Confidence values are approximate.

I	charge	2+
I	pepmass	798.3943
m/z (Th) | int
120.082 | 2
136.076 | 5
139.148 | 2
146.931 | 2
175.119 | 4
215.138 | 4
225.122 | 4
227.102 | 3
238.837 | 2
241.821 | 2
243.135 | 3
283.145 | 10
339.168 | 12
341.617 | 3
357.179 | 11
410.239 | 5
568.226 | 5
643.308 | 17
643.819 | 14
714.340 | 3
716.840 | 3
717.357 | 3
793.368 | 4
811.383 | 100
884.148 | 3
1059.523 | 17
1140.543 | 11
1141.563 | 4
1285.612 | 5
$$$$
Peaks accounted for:
| m/z | ion |
|---|---|
| 714.34 | y6 |
| 811.38 | y7 |
| 1140.54 | y10 |
| 243.14 | b2 |
| 357.18 | b3 |
| 793.37 | y7-H2O |
| 225.12 | b2-H2O |
| 339.17 | b3-H2O |
| 215.14 | a2 |
| 227.10 | internal PE |
| 568.23 | internal PPEDE |
Best candidate: ELNVTLDPPEDEPK, fairly confident
Mods: none | Elemental formula: C69H110N16O27 | Monoisotopic mass: 1594.7726 Da | Explained intensity: 61% | Backbone bonds with an ion: 5 of 13 | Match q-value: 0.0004 | Protein match: Rab5 GDP/GTP exchange factor isoform X1 (LOC113504389, A0A7E5WP38) | Organism: Trichoplusia ni | Residues whose order the peaks leave open: E1-L2, T5-D7, P9-K14

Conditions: The study covers Spodoptera frugiperda and Trichoplusia ni. The sample: strain: High Five; material: cells; extract: tryptic peptides, high pH reversed-phase prefractionated; method: MaxQuant Andromeda peak list, HCD FTMS. Digestion of the proteins employed trypsin. The software merged each recognised isotope cluster into one peak at charge 1.